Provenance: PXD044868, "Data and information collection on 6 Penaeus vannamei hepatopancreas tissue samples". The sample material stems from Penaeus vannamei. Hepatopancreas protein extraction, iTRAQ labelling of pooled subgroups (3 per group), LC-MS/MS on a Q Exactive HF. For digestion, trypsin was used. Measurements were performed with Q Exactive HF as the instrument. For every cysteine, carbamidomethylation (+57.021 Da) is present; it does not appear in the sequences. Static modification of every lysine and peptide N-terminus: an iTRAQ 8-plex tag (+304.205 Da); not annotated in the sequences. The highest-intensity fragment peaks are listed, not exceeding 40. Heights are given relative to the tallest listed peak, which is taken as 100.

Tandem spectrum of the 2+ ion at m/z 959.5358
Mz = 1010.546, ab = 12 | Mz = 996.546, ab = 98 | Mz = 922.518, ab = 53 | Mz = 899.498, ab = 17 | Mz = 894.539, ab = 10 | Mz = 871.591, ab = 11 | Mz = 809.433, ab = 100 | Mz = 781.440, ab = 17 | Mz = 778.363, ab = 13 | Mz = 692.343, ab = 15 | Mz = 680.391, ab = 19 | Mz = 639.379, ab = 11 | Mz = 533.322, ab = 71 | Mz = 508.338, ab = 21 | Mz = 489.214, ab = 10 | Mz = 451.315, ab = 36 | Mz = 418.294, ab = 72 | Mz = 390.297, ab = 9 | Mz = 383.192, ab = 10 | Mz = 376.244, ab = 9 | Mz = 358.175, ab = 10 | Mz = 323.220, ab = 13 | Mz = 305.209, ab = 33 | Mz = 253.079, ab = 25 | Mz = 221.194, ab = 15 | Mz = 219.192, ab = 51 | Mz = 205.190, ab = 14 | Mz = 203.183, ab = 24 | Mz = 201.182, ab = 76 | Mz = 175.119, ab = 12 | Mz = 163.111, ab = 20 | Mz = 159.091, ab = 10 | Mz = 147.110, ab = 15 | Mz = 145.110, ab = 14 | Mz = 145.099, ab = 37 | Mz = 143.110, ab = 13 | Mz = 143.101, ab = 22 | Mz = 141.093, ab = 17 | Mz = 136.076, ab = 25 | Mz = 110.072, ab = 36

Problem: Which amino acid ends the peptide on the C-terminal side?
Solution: Residue: lysine (K).

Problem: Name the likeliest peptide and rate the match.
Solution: LDFEIPPYMGK
Reliability: very high
Competing matches: none close

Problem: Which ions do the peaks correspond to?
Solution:
* 136.08 = immonium Y
* 358.18 = int(PPY)
* 390.30 = a(1)
* 418.29 = b(1)
* 451.32 = y(1)
* 489.21 = int(PPYM)
* 508.34 = y(2)
* 533.32 = b(2)
* 639.38 = y(3)
* 680.39 = b(3)
* 781.44 = a(4)
* 809.43 = b(4)
* 899.50 = y(5)
* 922.52 = b(5)
* 996.55 = y(6)